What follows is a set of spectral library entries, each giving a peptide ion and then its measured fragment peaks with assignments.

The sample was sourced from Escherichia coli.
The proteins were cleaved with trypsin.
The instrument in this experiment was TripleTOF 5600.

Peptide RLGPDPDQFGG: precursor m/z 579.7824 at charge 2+
mz: 120.0787 | relInt: 16 | annotation: imm. F
mz: 133.0586 | relInt: 5 | annotation: y2
mz: 136.0604 | relInt: 7
mz: 152.0558 | relInt: 9
mz: 202.0538 | relInt: 2
mz: 205.0992 | relInt: 9 | annotation: internal-FG
mz: 213.0852 | relInt: 8 | annotation: internal-PD
mz: 242.1934 | relInt: 3 | annotation: a2
mz: 244.0869 | relInt: 3
mz: 270.1928 | relInt: 7 | annotation: b2
mz: 280.1287 | relInt: 24 | annotation: y3
mz: 318.1549 | relInt: 3
mz: 327.2055 | relInt: 3
mz: 330.0635 | relInt: 3
mz: 341.1364 | relInt: 4
mz: 341.1524 | relInt: 6
mz: 383.1996 | relInt: 3
mz: 390.1741 | relInt: 3
mz: 408.1846 | relInt: 3 | annotation: y4
mz: 425.1885 | relInt: 4
mz: 428.0400 | relInt: 3
mz: 440.2253 | relInt: 5 | annotation: b8 2+
mz: 451.0215 | relInt: 3
mz: 467.3160 | relInt: 4
mz: 482.2302 | relInt: 4
mz: 488.2139 | relInt: 6 | annotation: internal-PDQF
mz: 491.2471 | relInt: 6
mz: 499.7571 | relInt: 6
mz: 513.7550 | relInt: 36 | annotation: b9 2+
mz: 522.2669 | relInt: 4 | annotation: b5-NH3
mz: 525.8983 | relInt: 47
mz: 528.2593 | relInt: 3
mz: 531.0573 | relInt: 5
mz: 539.2925 | relInt: 62 | annotation: b5
mz: 539.3314 | relInt: 4
mz: 542.2612 | relInt: 14 | annotation: b10 2+
mz: 542.2813 | relInt: 4
mz: 570.7841 | relInt: 6 | annotation: precursor-H2O 2+
mz: 571.2587 | relInt: 3 | annotation: precursor-NH3 2+
mz: 596.3175 | relInt: 4
mz: 603.2553 | relInt: 3
mz: 615.3041 | relInt: 4
mz: 615.7929 | relInt: 3
mz: 620.2606 | relInt: 8 | annotation: y6
mz: 636.3553 | relInt: 4 | annotation: b6
mz: 641.3428 | relInt: 5
mz: 751.3575 | relInt: 16
mz: 751.3876 | relInt: 28 | annotation: b7
mz: 768.3990 | relInt: 3
mz: 814.4378 | relInt: 3
mz: 832.3537 | relInt: 2 | annotation: y8
mz: 851.4260 | relInt: 5
mz: 851.4740 | relInt: 4
mz: 854.4136 | relInt: 2
mz: 861.3853 | relInt: 2
mz: 871.4324 | relInt: 2
mz: 879.4389 | relInt: 100 | annotation: b8
mz: 889.3719 | relInt: 5 | annotation: y9
mz: 915.4680 | relInt: 5
mz: 998.5133 | relInt: 3 | annotation: a9
mz: 1008.4986 | relInt: 4 | annotation: b9-H2O
mz: 1026.4932 | relInt: 9 | annotation: b9
mz: 1026.5267 | relInt: 8
mz: 1026.5607 | relInt: 4
Probability: 99%